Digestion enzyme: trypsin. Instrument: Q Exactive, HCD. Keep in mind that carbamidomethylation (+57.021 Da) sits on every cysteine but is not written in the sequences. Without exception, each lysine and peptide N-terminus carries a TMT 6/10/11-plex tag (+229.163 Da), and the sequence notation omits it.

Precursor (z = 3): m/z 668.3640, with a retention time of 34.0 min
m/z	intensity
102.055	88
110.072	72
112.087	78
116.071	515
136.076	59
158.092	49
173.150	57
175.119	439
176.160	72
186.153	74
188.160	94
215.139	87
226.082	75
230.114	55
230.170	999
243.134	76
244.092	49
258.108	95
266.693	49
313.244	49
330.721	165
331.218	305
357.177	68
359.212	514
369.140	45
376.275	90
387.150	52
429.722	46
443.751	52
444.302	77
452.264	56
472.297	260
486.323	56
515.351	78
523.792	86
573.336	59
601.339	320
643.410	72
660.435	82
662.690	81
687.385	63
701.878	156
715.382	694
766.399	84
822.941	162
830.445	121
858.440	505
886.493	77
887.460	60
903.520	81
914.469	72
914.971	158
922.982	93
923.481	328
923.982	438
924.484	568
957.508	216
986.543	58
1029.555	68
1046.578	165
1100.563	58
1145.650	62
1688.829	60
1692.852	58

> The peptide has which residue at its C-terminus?
Arginine (R)

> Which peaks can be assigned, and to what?
intact tag at 230.17, b4 at 715.38, b1 at 359.21, b5 at 858.44, y1 at 175.12, b3 at 601.34, a1 at 331.22, b2 at 472.30, b6 at 957.51, y3 2+ at 330.72, y6 at 1046.58, y11 2+ at 822.94, y9 2+ at 701.88, a5 at 830.45, int. NE[Methyl] at 258.11, E immonium at 102.06, int. LE-CO at 215.14, y6 2+ at 523.79, y10 2+ at 766.40, y3 at 660.44, y5 at 903.52, prec-NH3 3+ at 662.69, R-NH3 immonium at 112.09, y2-NH3 at 515.35, y5-NH3 at 886.49, a2 at 444.30, int. LE at 243.13, int. EN-H2O at 226.08, y3-NH3 at 643.41, int. LEN at 357.18, y6-NH3 at 1029.56, a4 at 687.39, y7 at 1145.65, b7 at 1100.56, y5 2+ at 452.26, int. QK at 486.32, int. NE[Methyl]-CO at 230.11, y5-NH3 2+ at 443.75, int. ENE[Methyl] at 387.15, y1-NH3 at 158.09, int. EN at 244.09, y2 2+ at 266.69, int. ENE[Methyl]-H2O at 369.14

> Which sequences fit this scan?
1. ELENE[Methyl]VE[Methyl]NEQKR | 0.90

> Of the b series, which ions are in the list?
b1, b2, b3, b4, b5, b6 and b7.

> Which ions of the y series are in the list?
y1, y2, y3, y5, y6, y7, y9, y10 and y11.

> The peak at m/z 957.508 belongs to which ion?
That peak, m/z 957.508, is b6: the first 6 residues (ELENEV), charge 1+.

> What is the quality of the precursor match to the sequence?
The m/z calculates to 668.3652, so the error is -1.7 ppm.